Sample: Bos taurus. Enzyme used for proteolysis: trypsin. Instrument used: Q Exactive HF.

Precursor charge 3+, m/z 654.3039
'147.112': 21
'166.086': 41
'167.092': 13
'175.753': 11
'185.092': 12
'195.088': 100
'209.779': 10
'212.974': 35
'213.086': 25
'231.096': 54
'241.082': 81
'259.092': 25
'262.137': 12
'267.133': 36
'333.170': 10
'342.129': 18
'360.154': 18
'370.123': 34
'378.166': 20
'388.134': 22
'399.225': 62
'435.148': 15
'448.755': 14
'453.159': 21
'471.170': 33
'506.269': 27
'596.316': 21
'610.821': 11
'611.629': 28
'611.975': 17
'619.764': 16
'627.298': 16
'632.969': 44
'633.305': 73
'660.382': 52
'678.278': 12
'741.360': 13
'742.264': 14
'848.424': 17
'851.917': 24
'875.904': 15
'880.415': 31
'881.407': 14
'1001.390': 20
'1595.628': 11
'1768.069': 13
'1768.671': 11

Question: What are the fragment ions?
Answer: 147.112 -> y(1); 262.137 -> y(2); 167.092 -> y(3)^2; 742.264 -> y(6); 195.088 -> b(2); 660.382 -> b(7); 399.225 -> b(8)^2; 448.755 -> b(9)^2; 506.269 -> b(10)^2; 741.360 -> b(14)^2; 678.278 -> y(6)-CH4SO; 632.969 -> precursor-CH4SO^3; 633.305 -> precursor-CH4SO^3 13C

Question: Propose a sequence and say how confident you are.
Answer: HGPVGLVHVDAHM[Oxidation]DM[Oxidation]ADK
ID confidence: high

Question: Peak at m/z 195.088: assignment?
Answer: The signal at m/z 195.088 is annotated b(2): the first 2 residues (HG), charge 1+.

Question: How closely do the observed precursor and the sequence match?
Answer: The calculated value is m/z 654.3050, and the resulting error is -1.7 ppm.

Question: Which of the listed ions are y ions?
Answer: y1, y2, y3 and y6.

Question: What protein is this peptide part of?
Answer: Guanidino acid hydrolase, mitochondrial (AGMAT, A0A3Q1N858), residues 185 to 202.